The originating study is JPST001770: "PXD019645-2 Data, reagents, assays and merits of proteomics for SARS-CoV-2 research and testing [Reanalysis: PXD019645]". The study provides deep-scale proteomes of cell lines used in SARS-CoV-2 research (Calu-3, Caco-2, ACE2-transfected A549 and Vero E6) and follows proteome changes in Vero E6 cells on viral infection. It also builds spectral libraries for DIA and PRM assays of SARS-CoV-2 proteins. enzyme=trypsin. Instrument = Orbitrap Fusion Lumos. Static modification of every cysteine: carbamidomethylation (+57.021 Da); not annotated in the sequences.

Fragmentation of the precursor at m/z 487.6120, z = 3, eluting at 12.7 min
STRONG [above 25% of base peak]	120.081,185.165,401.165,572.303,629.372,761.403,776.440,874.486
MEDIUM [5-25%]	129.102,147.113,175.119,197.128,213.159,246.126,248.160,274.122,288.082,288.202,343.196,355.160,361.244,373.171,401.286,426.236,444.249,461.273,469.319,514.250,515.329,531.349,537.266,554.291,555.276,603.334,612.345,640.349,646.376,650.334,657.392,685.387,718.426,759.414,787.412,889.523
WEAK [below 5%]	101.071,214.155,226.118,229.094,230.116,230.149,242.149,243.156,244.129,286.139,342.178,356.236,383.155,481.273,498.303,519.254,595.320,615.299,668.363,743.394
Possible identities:
1. KDVTQIFNNILR (confident, 99%)
PTMs: none
Formula: C65H109N19O19
Calculated monoisotopic mass: 1459.8147 Da
Precursor error: -0.4 ppm
Intensity explained: 45%
Bonds covered: 10 of 11
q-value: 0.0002
Residues the ladder does not order: K1-D2
Identified fragments:
imm(Q)	101.071
imm(F)	120.081
y1	175.119
internal QI-28	214.155
b2-18	226.118
internal NN	229.094
internal QI	242.149
b2	244.129
y2	288.202
internal NNI	342.178
b3	343.196
y3	401.286
b4-18	426.236
b4	444.249
y4-17	498.303
y4	515.329
b5-18	554.291
b5-17	555.276
b5	572.303
y5-17	612.345
y5	629.372
a6	657.392
b6-17	668.363
b6	685.387
y6-17	759.414
y6	776.440
y7	889.523